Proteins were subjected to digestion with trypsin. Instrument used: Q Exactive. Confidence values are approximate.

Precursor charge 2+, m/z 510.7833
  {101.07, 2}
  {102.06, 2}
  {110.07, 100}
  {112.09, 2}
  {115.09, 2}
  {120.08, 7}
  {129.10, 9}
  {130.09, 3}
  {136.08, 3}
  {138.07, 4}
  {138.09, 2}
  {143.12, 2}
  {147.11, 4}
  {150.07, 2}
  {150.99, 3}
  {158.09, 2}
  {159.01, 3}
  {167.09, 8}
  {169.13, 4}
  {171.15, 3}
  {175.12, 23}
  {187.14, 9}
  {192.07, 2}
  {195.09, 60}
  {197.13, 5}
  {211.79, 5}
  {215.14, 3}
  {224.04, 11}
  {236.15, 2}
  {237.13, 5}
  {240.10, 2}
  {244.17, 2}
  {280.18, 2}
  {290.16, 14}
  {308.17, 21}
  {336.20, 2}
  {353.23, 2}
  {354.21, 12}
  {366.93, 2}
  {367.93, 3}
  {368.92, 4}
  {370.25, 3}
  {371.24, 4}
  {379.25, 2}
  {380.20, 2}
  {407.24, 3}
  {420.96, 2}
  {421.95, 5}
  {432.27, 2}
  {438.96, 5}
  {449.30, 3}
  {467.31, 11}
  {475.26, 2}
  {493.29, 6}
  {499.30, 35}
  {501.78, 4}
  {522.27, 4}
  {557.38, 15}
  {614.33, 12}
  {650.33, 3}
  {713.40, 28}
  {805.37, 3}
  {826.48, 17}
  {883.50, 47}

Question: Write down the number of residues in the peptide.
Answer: Residues: 10.

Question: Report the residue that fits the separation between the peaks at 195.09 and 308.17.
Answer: Gap 113.08: leucine or isoleucine (L/I), residue mass 113.08.

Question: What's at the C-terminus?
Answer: Arginine [R].

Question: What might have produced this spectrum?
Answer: HGIVDGAPVR
How sure: 0.99
Alternatives: none close

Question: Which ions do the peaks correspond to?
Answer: 110.07: H immonium, 195.09: b2, 883.50: y9, 499.30: y5, 713.40: y7, 175.12: y1, 308.17: b3, 826.48: y8, 290.16: b3-H2O, 354.21: y3-NH3, 614.33: y6, 167.09: a2, 197.13: internal PV, 522.27: b5, 501.78: parent-H2O++, 371.24: y3, 169.13: internal PV-CO, 650.33: b7, 407.24: b4, 280.18: a3, 379.25: a4, 112.09: R-NH3 immonium, 158.09: y1-NH3